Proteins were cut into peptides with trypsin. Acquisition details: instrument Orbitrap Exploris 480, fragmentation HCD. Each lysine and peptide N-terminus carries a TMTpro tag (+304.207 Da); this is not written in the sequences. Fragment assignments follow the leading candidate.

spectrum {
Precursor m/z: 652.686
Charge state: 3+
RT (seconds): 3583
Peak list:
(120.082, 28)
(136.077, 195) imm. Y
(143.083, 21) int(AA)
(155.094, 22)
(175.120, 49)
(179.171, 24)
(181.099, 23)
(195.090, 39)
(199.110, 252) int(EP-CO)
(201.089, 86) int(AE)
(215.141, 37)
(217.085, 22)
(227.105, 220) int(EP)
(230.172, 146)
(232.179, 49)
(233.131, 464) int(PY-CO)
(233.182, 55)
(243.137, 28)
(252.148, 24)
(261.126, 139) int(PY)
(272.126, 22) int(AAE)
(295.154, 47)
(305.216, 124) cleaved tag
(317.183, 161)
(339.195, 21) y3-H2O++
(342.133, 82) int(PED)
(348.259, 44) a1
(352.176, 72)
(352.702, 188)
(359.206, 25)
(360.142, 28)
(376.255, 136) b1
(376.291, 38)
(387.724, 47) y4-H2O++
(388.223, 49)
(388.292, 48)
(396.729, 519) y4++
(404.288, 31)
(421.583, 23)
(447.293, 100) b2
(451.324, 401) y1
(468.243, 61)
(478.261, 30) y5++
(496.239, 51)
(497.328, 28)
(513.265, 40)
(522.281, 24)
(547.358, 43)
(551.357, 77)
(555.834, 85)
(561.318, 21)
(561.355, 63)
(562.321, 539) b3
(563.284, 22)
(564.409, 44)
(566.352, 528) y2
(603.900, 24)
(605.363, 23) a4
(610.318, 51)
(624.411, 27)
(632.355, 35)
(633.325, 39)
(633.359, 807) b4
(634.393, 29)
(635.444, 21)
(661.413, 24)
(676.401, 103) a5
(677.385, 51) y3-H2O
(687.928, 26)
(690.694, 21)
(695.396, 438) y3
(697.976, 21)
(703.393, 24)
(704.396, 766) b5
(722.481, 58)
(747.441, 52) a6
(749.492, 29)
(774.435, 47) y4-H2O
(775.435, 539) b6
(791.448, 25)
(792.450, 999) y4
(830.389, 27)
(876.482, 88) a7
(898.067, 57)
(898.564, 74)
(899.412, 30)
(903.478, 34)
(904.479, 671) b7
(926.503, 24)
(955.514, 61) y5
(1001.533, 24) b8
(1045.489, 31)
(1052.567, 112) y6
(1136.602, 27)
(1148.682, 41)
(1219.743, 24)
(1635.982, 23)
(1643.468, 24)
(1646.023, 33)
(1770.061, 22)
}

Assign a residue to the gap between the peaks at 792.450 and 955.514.
Gap of 163.064 observed, consistent with residue mass 163.063 for tyrosine (Y).

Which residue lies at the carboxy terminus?
The residue is lysine (K).

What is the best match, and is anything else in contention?
- AADAAAEPYPEDK (prob. 99%)

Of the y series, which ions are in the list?
y1, y2, y3, y4, y5 and y6.